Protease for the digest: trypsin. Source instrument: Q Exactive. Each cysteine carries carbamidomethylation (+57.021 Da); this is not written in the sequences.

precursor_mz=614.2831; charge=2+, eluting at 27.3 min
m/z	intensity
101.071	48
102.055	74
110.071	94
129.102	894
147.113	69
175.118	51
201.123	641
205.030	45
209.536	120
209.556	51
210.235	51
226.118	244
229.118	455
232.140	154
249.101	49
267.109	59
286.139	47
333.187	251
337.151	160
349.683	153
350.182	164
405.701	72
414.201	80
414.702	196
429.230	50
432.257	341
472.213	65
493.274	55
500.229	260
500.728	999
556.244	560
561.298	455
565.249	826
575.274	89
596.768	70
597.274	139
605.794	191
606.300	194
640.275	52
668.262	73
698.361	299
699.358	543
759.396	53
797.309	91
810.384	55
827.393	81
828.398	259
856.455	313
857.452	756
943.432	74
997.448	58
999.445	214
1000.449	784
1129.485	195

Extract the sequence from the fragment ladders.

The neutral mass is 1226.552 Da for the 2+ precursor at m/z 614.2831.

y ladder (C-terminus first), start = water + proton (19.018):
y1 175.118: +156.100 = R
y2 232.140: +57.022 = G
y3 333.187: +101.047 = T
y4 432.257: +99.070 = V
y5 561.298: +129.041 = E
y6 698.361: +137.063 = H
y7 827.393: +129.032 = E
y9 999.445: +172.052 = tentatively D + G, order unknown
Delta mass, final y ion to intact peptide (MH+): 228.11 = tentatively D + L/I, or E + V, order unknown

b ladder, starting at 1.007 for a proton, read from the N-terminus:
b2 229.118: +228.111 = tentatively D + L/I, or E + V, or M + P, order unknown
b3 286.139: +57.021 = G

b 286.139 plus y 827.393 differs from the neutral mass plus two protons by 115.03 = D

Combined: [228.111 Da]GDEHEVTGR. These steps give only the mass of each gap.

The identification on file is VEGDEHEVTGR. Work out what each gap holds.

- VE: calculated 228.111, observed 228.111
Its calculated mass is 1226.553 Da, and the precursor gives 1226.552.

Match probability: 0.99
Interpreted peaks:
201.123: a2
229.118: b2
561.298: y5
432.257: y4
698.361: y6
500.229: y9(2+)
333.187: y3
999.445: y9
232.140: y2
349.683: y6(2+)
110.071: imm H
827.393: y7
414.201: y7(2+)
102.055: imm E
175.118: y1
286.139: b3